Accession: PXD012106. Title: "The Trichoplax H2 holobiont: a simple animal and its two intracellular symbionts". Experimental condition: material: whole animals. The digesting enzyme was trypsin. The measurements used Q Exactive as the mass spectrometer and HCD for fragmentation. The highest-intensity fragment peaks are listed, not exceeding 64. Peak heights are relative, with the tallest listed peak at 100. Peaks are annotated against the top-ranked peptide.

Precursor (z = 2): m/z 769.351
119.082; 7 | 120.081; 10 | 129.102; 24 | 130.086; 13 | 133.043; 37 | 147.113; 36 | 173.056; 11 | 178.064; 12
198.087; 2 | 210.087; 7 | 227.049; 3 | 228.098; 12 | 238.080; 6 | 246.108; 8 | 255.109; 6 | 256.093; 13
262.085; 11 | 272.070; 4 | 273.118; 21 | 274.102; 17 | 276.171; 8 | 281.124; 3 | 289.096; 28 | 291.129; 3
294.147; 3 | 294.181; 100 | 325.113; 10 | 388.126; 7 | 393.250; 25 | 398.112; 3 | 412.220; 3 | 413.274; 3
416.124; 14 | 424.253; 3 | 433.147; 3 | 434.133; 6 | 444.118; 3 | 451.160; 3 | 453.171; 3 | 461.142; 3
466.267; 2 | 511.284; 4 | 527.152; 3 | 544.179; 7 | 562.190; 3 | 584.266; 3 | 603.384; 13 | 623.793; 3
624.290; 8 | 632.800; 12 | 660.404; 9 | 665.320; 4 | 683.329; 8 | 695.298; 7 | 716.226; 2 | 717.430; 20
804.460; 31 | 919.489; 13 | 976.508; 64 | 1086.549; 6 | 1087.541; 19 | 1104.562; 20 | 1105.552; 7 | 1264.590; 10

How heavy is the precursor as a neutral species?
Take the m/z, subtract 1.00728, multiply what remains by 2, and you get 1536.687 Da.

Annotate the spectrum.
imm F (120.081), y1-H2O (129.102), y1-NH3 (130.086), imm C(cam) (133.043), y1 (147.113), b2 (173.056), a3 (246.108), b3-H2O (256.093), int TC[+57.0215] (262.085), b3 (274.102), y2-H2O (276.171), int C[+57.0215]Q (289.096), y2 (294.181), y3 (393.250), b4-H2O (416.124), b4 (434.133), int C[+57.0215]QGD (461.142), b5-H2O (544.179), b5 (562.190), y5 (603.384), y12-H2O²⁺ (623.793), y12-NH3²⁺ (624.290), y12²⁺ (632.800), y6 (660.404), y13²⁺ (683.329), b7-H2O (716.226), y7 (717.430), y8 (804.460), y9 (919.489), y10 (976.508), y11-H2O (1086.549), y11-NH3 (1087.541), y11 (1104.562), y12 (1264.590)

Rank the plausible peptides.
1) DGTC[+57.0215]QGDSGGPLVFK (prob. 99%)

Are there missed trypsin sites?
None.

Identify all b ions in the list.
b2, b3, b4 and b5.